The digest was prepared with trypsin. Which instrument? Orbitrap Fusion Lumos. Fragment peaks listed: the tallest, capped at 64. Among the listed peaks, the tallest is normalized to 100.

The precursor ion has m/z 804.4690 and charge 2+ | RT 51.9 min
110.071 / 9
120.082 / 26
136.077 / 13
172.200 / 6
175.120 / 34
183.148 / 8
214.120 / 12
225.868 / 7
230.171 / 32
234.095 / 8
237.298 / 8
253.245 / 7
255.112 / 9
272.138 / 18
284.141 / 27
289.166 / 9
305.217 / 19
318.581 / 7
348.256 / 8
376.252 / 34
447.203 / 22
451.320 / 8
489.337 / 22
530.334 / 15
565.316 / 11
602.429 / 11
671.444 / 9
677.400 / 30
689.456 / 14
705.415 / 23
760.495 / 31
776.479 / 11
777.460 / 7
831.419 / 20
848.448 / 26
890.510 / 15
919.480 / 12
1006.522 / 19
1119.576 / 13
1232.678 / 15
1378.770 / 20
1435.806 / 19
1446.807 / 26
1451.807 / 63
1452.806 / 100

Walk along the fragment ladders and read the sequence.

For precursor m/z 804.4690 and charge 2+: neutral mass 1606.923 Da.

y series, C-terminal residue first, counted from water plus a proton (19.018):
y1 175.120: +156.102 = R
y2 289.166: +114.046 = N
y4 565.316: +276.150 = maybe L/I + Y; order not shown
y6 848.448: +283.132 = maybe P + W; order not shown
y7 919.480: +71.032 = A
y8 1006.522: +87.042 = S
y10 1232.678: +226.156 = tentatively L/I + L/I
MH+ minus the last y ion: 375.25 = A with the terminal +304.21

b series, N-terminal residue first, counted from a proton (1.007):
b1 376.252: +375.245 = A with the terminal +304.21
b2 489.337: +113.085 = L/I
b3 602.429: +113.092 = L/I
b4 689.456: +87.027 = S
b5 760.495: +71.039 = A

From these steps alone: [+304.2071]-ALLSA<gap 283.132><gap 276.150>NR. Any L could be I.

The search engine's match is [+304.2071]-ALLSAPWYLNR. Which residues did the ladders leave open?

283.132 Da is PW, whose residues add up to 283.132.
276.150 Da is YL, whose residues add up to 276.147.
The whole peptide comes to 1606.916 Da, against 1606.923 measured.

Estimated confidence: 0.99
Peak labels:
mz,ion
136.077,immonium Y
175.120,y1
272.138,y2-NH3
289.166,y2
305.217,cleaved tag
348.256,a1
376.252,b1
447.203,int PWY
489.337,b2
565.316,y4
602.429,b3
671.444,b4-H2O
689.456,b4
760.495,b5
831.419,y6-NH3
848.448,y6
919.480,y7
1006.522,y8
1119.576,y9
1232.678,y10